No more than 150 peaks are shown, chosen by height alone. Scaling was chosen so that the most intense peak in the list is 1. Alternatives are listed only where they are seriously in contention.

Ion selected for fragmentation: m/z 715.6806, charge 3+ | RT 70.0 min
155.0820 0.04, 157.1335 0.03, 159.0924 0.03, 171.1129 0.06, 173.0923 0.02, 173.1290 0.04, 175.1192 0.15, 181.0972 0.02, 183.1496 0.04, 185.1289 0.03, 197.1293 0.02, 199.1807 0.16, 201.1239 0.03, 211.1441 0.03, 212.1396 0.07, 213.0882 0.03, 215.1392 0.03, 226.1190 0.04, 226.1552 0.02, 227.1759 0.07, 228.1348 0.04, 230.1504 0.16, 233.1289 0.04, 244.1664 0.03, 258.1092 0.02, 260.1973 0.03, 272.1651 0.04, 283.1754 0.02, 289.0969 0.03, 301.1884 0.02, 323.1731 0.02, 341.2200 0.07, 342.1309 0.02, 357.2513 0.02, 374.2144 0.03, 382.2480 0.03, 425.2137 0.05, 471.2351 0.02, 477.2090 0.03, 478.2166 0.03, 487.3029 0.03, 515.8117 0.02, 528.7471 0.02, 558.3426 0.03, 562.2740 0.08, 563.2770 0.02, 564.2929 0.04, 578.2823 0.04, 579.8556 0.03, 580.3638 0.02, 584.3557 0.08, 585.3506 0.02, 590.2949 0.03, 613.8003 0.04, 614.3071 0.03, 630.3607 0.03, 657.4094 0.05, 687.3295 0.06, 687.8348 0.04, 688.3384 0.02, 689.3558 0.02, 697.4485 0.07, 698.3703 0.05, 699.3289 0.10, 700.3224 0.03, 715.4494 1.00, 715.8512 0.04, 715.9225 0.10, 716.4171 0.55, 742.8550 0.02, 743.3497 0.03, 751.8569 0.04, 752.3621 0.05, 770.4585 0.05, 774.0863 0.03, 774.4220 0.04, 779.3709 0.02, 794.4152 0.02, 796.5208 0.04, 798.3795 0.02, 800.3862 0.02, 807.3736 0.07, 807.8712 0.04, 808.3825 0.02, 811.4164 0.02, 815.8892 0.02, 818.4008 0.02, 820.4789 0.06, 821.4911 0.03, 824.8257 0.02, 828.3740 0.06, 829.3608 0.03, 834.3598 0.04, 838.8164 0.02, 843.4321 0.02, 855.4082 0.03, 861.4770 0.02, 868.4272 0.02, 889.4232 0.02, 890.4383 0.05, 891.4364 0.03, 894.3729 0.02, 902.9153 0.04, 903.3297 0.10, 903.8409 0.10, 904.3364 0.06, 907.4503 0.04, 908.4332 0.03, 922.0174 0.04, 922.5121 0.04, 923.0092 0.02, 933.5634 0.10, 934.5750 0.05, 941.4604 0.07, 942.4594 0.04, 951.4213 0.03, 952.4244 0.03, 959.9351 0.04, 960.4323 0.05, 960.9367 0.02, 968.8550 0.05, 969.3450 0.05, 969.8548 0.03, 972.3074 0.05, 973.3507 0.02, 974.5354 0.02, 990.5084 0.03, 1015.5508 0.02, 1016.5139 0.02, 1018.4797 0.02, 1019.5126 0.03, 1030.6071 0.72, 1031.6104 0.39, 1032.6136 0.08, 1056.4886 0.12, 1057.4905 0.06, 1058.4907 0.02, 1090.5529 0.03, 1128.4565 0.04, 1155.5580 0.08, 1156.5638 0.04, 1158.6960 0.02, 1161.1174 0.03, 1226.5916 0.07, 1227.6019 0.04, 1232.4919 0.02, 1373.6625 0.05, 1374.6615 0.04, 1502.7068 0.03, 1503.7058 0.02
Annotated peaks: 175.1192 = y1 +R, 425.2137 = y3 +SY, 562.2740 = y4 +H, 699.3289 = y5 +H, 828.3740 = y6 +E, 941.4604 = y7 +L, 471.2351 = y7++, 1056.4886 = y8 +D, 528.7471 = y8++, 1155.5580 = y9 +V, 578.2823 = y9++, 1226.5916 = y10 +A, 613.8003 = y10++, 1373.6625 = y11 +F, 687.3295 = y11++, 1502.7068 = y12 +E, 751.8569 = y12++, 815.8892 = y13++ +Q, 902.9153 = y14++ +C(+71.04), 959.9351 = y15++ +N, 227.1759 = b2 +LL, 341.2200 = b3 +N, 742.8550 = y12-H2O++, 743.3497 = y12-NH3++, 807.3736 = y13-NH3++, 951.4213 = y15-NH3++, 199.1807 = a2, 563.2770 = y4 M+1, 614.3071 = y10++ M+1, 687.8348 = y11++ M+1, 688.3384 = y11++ M+2, 752.3621 = y12++ M+1, 807.8712 = y13-NH3++ M+1, 942.4594 = y7 M+1, 960.4323 = y15++ M+1, 960.9367 = y15++ M+2, 1057.4905 = y8 M+1, 1058.4907 = y8 M+2, 1156.5638 = y9 M+1, 1227.6019 = y10 M+1, 1374.6615 = y11 M+1, 1503.7058 = y12 M+1
Likeliest peptide: LLNC(+71.04)QEFAVDLEHHSYR
Confidence: more likely than not

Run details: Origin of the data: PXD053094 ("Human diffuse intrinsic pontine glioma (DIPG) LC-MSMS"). The sample comes from Homo sapiens. Recorded for this sample: material: anti-Flag immunoprecipitate from whole-cell lysate; extract: Flag affinity pull-down, SDS-PAGE gel bands. Digest: trypsin. Instrument: Q Exactive HF; fragmentation: HCD.